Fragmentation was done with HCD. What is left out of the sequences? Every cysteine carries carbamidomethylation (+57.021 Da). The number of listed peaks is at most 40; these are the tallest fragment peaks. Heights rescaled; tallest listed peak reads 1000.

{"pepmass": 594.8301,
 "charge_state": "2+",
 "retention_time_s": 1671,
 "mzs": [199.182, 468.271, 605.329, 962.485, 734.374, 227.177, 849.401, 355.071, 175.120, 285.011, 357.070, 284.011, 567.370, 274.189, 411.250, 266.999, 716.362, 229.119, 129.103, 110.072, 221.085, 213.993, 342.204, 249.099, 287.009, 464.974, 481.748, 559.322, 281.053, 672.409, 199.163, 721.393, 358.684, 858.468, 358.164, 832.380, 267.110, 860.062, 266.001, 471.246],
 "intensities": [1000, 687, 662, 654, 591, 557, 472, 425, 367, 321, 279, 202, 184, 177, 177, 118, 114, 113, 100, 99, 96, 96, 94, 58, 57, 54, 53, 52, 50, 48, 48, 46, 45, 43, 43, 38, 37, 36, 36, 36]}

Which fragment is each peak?
175.120 is y1 +R; 274.189 is y2 +V; 411.250 is y3 +H; 468.271 is y4 +G; 605.329 is y5 +H; 734.374 is y6 +E; 849.401 is y7 +D; 962.485 is y8 +L; 481.748 is y8(2+); 227.177 is b2 +IL; 721.393 is b6; 716.362 is y6-H2O; 358.684 is y6-H2O(2+); 832.380 is y7-NH3; 199.182 is a2; 229.119 is int(LD); 249.099 is int(EH-H2O); 267.110 is int(EH); 342.204 is int(LLD); 358.164 is int(LDE); 471.246 is int(LLDE); 110.072 is Imm-H

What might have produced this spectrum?
ILLDEHGHVR
How sure: 99%

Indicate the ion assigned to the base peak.
What appears at m/z 199.182 is a2, namely the first 2 residues (IL), charge 1+, minus CO.

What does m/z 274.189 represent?
m/z 274.189 is identified as y2, representing the last 2 residues (VR), charge 1+.